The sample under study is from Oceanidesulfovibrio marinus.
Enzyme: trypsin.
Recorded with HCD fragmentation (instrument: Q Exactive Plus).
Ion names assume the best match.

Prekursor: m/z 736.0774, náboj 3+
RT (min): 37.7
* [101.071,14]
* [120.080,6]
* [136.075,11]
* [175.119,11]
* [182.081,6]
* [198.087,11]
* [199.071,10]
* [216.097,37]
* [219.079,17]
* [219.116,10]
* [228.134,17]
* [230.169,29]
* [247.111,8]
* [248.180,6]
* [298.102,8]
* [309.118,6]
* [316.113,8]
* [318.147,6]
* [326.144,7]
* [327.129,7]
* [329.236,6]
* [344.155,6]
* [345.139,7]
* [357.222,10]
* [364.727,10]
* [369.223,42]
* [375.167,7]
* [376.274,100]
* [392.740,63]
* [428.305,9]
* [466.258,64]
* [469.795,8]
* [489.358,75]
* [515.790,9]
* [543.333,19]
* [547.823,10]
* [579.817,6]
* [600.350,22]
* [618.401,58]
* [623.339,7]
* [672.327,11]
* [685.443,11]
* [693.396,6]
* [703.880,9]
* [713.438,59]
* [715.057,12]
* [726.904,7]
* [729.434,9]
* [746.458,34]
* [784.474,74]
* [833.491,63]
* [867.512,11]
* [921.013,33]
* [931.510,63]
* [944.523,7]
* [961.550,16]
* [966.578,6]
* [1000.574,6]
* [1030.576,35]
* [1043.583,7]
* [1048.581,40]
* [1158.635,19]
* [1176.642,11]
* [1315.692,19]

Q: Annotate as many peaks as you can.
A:
  376.274 y(1) +K[TMT6plex]
  489.358 y(2) +L
  618.401 y(3) +E
  746.458 y(4) +Q
  833.491 y(5) +S
  961.550 y(6) +Q
  1048.581 y(7) +S
  1176.642 y(8) +Q
  329.236 b(1) +[TMT6plex]-V
  428.305 b(2) +V
  543.333 b(3) +D
  600.350 b(4) +G
  713.438 b(5) +I
  784.474 b(6) +A
  931.510 b(7) +M[Oxidation]
  1030.576 b(8) +V
  1158.635 b(9) +Q
  729.434 y(4)-NH3
  364.727 y(4)-H2O^2+
  944.523 y(6)-NH3
  515.790 y(7)-H2O^2+
  579.817 y(8)-H2O^2+
  867.512 b(7)-CH4SO
  966.578 b(8)-CH4SO
  685.443 a(5)
  198.087 int. QS-H2O
  216.097 int. QS
  219.079 int. AM[Oxidation]
  219.116 int. M[Oxidation]V-CO
  228.134 int. VQ
  247.111 int. M[Oxidation]V
  318.147 int. AM[Oxidation]V
  326.144 int. QSQ-H2O
  327.129 int. SQE-H2O
  344.155 int. QSQ
  345.139 int. SQE
  375.167 int. M[Oxidation]VQ
  101.071 immonium Q
  230.169 whole tag

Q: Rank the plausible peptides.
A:
  [TMT6plex]-VVDGIAM[Oxidation]VQSQSQELK[TMT6plex] - 99%